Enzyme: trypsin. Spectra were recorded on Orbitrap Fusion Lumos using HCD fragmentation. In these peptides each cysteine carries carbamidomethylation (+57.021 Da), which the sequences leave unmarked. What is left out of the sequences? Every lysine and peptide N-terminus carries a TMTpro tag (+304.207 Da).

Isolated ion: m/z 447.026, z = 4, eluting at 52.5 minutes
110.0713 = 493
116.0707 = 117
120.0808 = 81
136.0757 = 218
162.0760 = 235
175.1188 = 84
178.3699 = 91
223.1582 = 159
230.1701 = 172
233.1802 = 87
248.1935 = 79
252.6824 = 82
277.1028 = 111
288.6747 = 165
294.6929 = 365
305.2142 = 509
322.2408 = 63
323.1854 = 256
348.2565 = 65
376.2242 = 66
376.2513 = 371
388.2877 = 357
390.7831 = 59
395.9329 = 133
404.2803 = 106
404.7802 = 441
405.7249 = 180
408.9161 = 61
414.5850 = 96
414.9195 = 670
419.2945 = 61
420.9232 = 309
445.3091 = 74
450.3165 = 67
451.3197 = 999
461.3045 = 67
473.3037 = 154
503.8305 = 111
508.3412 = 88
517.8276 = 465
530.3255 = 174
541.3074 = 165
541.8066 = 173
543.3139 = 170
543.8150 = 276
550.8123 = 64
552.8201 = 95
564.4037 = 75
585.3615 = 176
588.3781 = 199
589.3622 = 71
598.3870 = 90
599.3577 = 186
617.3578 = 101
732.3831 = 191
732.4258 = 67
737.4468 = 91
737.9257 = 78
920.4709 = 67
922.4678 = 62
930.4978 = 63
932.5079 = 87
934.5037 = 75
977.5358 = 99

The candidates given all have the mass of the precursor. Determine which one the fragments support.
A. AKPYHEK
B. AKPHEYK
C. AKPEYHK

AKPEYHK, listed as C.

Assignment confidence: secure, 99%
Marked peaks: 110.0713 -> immonium H, 136.0757 -> immonium Y, 294.6929 -> y2 2+, 305.2142 -> whole tag, 348.2565 -> a1, 376.2242 -> y3 2+, 376.2513 -> b1, 404.7802 -> b2 2+, 451.3197 -> y1, 517.8276 -> b4 2+, 588.3781 -> y2, 599.3577 -> b5 2+, 977.5358 -> y5